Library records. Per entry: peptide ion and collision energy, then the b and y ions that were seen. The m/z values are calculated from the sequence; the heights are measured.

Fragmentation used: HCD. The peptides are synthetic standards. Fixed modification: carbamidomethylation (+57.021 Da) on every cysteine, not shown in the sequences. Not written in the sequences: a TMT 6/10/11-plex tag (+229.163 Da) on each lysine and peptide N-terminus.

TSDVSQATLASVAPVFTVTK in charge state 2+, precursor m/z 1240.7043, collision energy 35
(331.218 | 10) [b1]; (376.276 | 100) [y1]; (418.250 | 9) [b2]; (477.323 | 36) [y2]
(533.277 | 70) [b3]; (576.392 | 24) [y3]; (632.345 | 31) [b4]; (677.440 | 23) [y4]
(719.377 | 21) [b5]; (824.508 | 29) [y5]; (847.436 | 35) [b6]; (918.473 | 42) [b7]
(1019.521 | 39) [b8]; (1020.629 | 80) [y7]; (1091.666 | 43) [y8]; (1132.605 | 30) [b9]
(1190.735 | 12) [y9]; (1203.642 | 41) [b10]; (1277.767 | 23) [y10]; (1290.674 | 27) [b11]
(1348.804 | 23) [y11]; (1389.742 | 14) [b12]; (1460.779 | 39) [b13]; (1562.936 | 15) [y13]

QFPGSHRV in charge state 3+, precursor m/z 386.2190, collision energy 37
(120.081 | 75) [Imm-F]; (206.127 | 4) [y3++]; (249.643 | 1) [y4++]; (274.187 | 5) [y2]
(326.680 | 4) [y6++]; (358.229 | 100) [b1]; (411.246 | 8) [y3]; (498.278 | 10) [y4]
(505.297 | 32) [b2]; (555.300 | 36) [y5]; (652.353 | 14) [y6]; (659.371 | 2) [b4]

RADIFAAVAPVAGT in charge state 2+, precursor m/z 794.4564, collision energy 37
(120.066 | 4) [y1]; (177.087 | 3) [y2]; (248.124 | 2) [y3]; (347.193 | 2) [y4]
(386.271 | 3) [b1]; (444.245 | 20) [y5]; (487.785 | 100) [b7++]; (515.282 | 4) [y6]
(537.319 | 60) [b8++]; (572.335 | 15) [b3]; (572.837 | 69) [b9++]; (621.364 | 10) [b10++]
(670.898 | 6) [b11++]; (685.419 | 2) [b4]; (706.417 | 2) [b12++]; (832.488 | 3) [b5]
(903.525 | 6) [b6]; (974.562 | 23) [b7]; (1073.630 | 17) [b8]; (1144.668 | 24) [b9]
(1340.789 | 1) [b11]

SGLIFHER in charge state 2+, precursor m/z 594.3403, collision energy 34
(175.119 | 100) [y1]; (304.162 | 10) [y2]; (317.202 | 15) [b1]; (374.224 | 9) [b2]
(441.220 | 8) [y3]; (442.763 | 25) [b6++]; (487.308 | 40) [b3]; (507.285 | 26) [b7++]
(588.289 | 15) [y4]; (600.392 | 63) [b4]; (701.373 | 10) [y5]; (747.460 | 71) [b5]
(814.457 | 5) [y6]; (871.478 | 16) [y7]; (884.519 | 21) [b6]; (1013.562 | 30) [b7]

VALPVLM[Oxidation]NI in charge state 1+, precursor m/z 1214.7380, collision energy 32
(246.145 | 2) [y2]; (329.239 | 20) [b1]; (393.180 | 5) [y3]; (400.276 | 60) [b2]
(506.264 | 4) [y4]; (513.360 | 100) [b3]; (610.413 | 8) [b4]; (702.385 | 16) [y6]
(709.481 | 31) [b5]; (815.470 | 2) [y7]; (822.565 | 22) [b6]; (969.600 | 3) [b7]
(1083.643 | 2) [b8]

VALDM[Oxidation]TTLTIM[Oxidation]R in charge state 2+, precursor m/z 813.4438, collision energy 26
(175.119 | 29) [y1]; (322.154 | 5) [y2]; (329.239 | 77) [b1]; (400.276 | 38) [b2]
(435.238 | 5) [y3]; (513.360 | 30) [b3]; (536.286 | 10) [y4]; (628.387 | 100) [b4]
(649.370 | 6) [y5]; (750.418 | 17) [y6]; (775.422 | 6) [b5]; (851.466 | 7) [y7]
(876.470 | 7) [b6]; (977.518 | 8) [b7]; (998.501 | 35) [y8]; (1090.602 | 12) [b8]
(1113.528 | 13) [y9]; (1191.649 | 9) [b9]; (1226.612 | 9) [y10]; (1297.649 | 29) [y11]
(1304.733 | 7) [b10]; (1451.769 | 7) [b11]